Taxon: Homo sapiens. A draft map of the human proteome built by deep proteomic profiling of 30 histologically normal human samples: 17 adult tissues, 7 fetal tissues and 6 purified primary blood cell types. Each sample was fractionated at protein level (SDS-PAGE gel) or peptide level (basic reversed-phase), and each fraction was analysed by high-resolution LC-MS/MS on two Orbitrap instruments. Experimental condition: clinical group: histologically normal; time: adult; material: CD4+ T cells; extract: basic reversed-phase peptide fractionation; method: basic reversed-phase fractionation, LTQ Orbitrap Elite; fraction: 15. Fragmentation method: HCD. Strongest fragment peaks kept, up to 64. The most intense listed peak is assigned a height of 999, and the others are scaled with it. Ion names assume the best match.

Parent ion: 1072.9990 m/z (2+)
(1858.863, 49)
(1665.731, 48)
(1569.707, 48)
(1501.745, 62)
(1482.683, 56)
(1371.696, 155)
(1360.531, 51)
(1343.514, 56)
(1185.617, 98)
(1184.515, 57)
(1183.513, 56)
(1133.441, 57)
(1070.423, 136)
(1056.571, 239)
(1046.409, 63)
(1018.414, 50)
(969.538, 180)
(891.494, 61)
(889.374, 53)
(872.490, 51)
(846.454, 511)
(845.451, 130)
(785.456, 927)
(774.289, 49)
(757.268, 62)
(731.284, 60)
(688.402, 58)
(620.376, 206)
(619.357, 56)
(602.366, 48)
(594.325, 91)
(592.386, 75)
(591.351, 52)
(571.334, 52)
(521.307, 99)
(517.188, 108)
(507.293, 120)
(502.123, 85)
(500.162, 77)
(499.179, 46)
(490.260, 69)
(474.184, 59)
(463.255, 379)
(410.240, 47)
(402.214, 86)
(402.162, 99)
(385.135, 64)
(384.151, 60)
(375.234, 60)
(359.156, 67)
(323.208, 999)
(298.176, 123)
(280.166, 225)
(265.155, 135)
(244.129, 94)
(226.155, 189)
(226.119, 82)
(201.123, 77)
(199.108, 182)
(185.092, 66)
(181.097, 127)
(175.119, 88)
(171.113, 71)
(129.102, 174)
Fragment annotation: [(265.155, "y2"), (463.255, "y4"), (591.351, "y5"), (688.402, "y6"), (785.456, "y7"), (872.490, "y8"), (969.538, "y9"), (1056.571, "y10"), (1185.617, "y11"), (1371.696, "y12"), (1858.863, "y16"), (402.162, "b3"), (517.188, "b4"), (774.289, "b6"), (1360.531, "b11"), (384.151, "b3-H2O"), (385.135, "b3-NH3"), (499.179, "b4-H2O"), (500.162, "b4-NH3"), (757.268, "b6-NH3"), (1343.514, "b11-NH3"), (280.166, "PTV-H2O internal"), (298.176, "PTV internal"), (323.208, "PPK internal"), (359.156, "KDD internal"), (410.240, "SPPK internal"), (507.293, "PSPPK internal"), (521.307, "PPKPT internal"), (620.376, "PPKPTV internal")]
Top candidate: (+43.01)-DKDDQEWESPSPPKPTVF
Conf.: 90%
Intensity explained: 60%
Cleavages seen: 13 of 17
Protein: Death-associated protein 1 (DAP, P51397)
Organism: Homo sapiens
Precursor neutral mass: 2143.983 Da